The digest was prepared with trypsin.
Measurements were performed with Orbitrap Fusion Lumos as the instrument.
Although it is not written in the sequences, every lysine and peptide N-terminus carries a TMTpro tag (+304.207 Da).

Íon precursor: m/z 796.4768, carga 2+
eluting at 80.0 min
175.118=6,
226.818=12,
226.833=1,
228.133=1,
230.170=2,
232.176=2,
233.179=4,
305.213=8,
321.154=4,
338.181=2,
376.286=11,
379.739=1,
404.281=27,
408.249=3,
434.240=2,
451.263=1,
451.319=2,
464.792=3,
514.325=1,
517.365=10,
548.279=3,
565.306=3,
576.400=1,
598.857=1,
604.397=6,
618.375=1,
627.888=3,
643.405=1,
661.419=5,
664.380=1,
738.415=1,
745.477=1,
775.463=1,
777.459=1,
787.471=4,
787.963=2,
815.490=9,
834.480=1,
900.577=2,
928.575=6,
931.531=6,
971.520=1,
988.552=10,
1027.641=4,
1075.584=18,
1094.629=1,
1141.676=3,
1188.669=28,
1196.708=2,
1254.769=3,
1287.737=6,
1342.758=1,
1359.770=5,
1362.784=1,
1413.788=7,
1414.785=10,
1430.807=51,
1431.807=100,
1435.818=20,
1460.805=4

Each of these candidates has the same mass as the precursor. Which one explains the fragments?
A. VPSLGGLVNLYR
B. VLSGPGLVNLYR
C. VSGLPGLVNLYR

The peptide is VLSGPGLVNLYR (B). Matches among the b and y ions: 14 for A, 20 for B and 16 for C.

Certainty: 99%
Fragment matches:
175.118  y1
228.133  int. NL
305.213  tag ion
321.154  y2-NH3
338.181  y2
376.286  a1
404.281  b1
434.240  y3-NH3
451.263  y3
517.365  b2
548.279  y4-NH3
565.306  y4
576.400  a3
604.397  b3
643.405  b4-H2O
661.419  b4
664.380  y5
777.459  y6
787.471  precursor-H2O 2+
787.963  precursor-NH3 2+
815.490  b6
834.480  y7
900.577  a7
928.575  b7
931.531  y8
971.520  y9-NH3
988.552  y9
1027.641  b8
1075.584  y10
1141.676  b9
1188.669  y11
1254.769  b10